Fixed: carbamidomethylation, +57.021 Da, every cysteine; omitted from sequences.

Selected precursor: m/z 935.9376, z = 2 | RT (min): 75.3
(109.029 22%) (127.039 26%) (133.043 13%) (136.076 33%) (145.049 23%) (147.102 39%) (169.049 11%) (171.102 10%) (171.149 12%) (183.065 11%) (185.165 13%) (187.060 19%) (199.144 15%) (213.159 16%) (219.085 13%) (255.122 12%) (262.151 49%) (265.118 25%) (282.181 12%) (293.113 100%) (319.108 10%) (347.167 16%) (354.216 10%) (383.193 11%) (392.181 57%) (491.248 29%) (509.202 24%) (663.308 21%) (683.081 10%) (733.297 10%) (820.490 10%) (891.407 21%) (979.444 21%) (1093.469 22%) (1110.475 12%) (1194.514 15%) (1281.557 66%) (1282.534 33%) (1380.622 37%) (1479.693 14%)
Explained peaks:
m/z 262.151: y2 +SR
m/z 663.308: y7
m/z 891.407: y9 +VE
m/z 1093.469: y11 +SD
m/z 1194.514: y12 +T
m/z 1281.557: y13 +S
m/z 1380.622: y14 +V
m/z 1479.693: y15 +V
m/z 293.113: b2 +YE
m/z 392.181: b3 +V
m/z 491.248: b4 +V
m/z 265.118: a2
m/z 171.149: internal VV-CO
m/z 199.144: internal VV
m/z 136.076: imm. Y
ID: YEVVVSTSDVEGAGTDSR
Est. probability: 99%
Elemental formula: C77H123N21O33
Precursor error: +0.8 ppm
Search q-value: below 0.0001
Source protein: PLAT domain-containing protein (CHLRE_03g166800v5, A0A2K3DWS6)
Position in protein: 703-720
Observed mass: 1869.861 Da
Order taken from the database: Y1-E2, S8-D9, V10-E11, G12-D16, S17-R18

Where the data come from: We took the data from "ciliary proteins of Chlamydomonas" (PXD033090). Sample: Chlamydomonas reinhardtii. Digestion of the proteins employed trypsin. These are HCD spectra acquired on Q Exactive HF.